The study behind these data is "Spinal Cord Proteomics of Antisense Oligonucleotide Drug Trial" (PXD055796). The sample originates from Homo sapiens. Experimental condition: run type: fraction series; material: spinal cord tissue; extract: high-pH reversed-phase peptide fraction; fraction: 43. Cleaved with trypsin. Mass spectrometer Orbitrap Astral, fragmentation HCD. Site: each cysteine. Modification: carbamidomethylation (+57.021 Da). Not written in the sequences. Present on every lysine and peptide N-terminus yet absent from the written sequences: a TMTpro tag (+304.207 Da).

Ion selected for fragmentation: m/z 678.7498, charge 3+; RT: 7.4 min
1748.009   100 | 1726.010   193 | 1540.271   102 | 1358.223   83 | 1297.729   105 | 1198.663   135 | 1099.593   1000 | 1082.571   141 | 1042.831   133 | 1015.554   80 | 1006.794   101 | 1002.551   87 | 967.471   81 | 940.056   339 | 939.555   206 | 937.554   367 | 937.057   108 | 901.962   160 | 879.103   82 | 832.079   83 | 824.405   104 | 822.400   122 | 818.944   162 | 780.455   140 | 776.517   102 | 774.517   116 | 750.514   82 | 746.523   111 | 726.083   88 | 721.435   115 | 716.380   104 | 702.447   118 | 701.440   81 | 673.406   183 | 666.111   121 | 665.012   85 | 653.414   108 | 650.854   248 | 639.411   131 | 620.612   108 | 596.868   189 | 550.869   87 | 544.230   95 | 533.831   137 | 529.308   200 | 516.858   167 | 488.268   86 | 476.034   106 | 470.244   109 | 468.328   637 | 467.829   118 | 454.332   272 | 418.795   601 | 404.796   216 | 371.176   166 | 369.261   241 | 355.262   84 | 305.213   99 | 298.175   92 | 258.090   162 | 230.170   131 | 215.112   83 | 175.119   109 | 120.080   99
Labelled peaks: 175.12 = y1+, 215.11 = y2-NH3+, 298.18 = internal VTP, 305.21 = cleaved tag, 369.26 = b1++, 371.18 = internal PCL, 418.80 = b2++, 468.33 = b3++, 470.24 = internal VPCL, 516.86 = b4++, 529.31 = y5+, 596.87 = b5++, 653.41 = b6++, 1002.55 = y9+, 1082.57 = y10-NH3+, 1099.59 = y10+, 1198.66 = y11+, 1297.73 = y12+
Candidates, best first: {"KVVPCLVTPVTGR": 0.99}
Theoretical neutral mass: 2033.2316 Da | Mass error: -2.0 ppm | Explained intensity: 41% | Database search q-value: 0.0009 | Stretches of unproven order: V7-T8, P9-G12